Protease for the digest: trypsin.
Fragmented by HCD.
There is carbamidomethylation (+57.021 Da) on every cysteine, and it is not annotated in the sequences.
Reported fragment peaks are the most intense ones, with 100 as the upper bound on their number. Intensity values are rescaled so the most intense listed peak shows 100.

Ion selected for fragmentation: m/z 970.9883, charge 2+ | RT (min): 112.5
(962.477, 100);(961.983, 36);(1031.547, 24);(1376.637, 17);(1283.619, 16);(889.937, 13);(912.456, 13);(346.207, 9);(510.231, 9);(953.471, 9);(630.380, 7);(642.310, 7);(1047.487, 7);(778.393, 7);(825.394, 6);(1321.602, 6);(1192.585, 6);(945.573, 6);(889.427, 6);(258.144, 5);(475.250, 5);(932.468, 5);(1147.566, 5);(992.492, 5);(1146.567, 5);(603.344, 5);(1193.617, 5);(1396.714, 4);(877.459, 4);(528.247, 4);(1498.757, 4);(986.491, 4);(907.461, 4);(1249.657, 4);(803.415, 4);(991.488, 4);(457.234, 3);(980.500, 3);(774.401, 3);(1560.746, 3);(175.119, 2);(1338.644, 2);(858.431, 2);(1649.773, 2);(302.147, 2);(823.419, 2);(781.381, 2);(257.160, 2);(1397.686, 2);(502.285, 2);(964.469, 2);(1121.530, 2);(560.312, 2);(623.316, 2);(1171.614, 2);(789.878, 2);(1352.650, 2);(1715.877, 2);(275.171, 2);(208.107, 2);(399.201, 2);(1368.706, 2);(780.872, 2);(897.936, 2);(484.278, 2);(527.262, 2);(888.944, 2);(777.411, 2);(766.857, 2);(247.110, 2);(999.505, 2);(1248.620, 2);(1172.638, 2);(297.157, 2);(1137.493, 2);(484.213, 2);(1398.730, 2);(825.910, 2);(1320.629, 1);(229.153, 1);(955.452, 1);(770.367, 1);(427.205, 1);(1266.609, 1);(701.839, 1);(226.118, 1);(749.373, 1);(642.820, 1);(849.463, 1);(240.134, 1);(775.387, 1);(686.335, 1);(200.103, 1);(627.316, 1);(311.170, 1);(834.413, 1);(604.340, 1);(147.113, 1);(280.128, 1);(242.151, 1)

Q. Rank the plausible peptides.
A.
1. QPAFTIHVDEAEKEAQK | 0.99

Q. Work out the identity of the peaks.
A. y1 at 147.113; int(AQ) at 200.103; b2-H2O at 208.107; b2 at 226.118; y2-H2O at 257.160; y2-NH3 at 258.144; y2 at 275.171; b3-NH3 at 280.128; b3 at 297.157; y3 at 346.207; b4-NH3 at 427.205; y4-H2O at 457.234; y4 at 475.250; b5-H2O at 527.262; b5-NH3 at 528.247; y5 at 603.344; y11++ at 642.310; y13++ at 749.373; b7-H2O at 777.411; b7-NH3 at 778.393; b14-NH3++ at 789.878; y7 at 803.415; b15-NH3++ at 825.394; y15++ at 858.431; b8-NH3 at 877.459; b16-H2O++ at 888.944; b16-NH3++ at 889.427; b16++ at 897.936; y8 at 932.468; p-H2O++ at 961.983; p-NH3++ at 962.477; b9-H2O at 991.488; b9-NH3 at 992.492; y9 at 1047.487; b10-NH3 at 1121.530; y10 at 1146.567; y10 isotope at 1147.566; b11-NH3 at 1192.585; y11-NH3 at 1266.609; y11 at 1283.619; b12-H2O at 1320.629; b12-NH3 at 1321.602; b12 at 1338.644; y12 at 1396.714; b15-NH3 at 1649.773; y15 at 1715.877

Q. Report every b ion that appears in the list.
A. b2, b3, b12 and b16.

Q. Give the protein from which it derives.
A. Cyclin-A2 (CCNA2, P20248), residues 96 to 112.

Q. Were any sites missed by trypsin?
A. No cut occurred after K13, so the count is 1.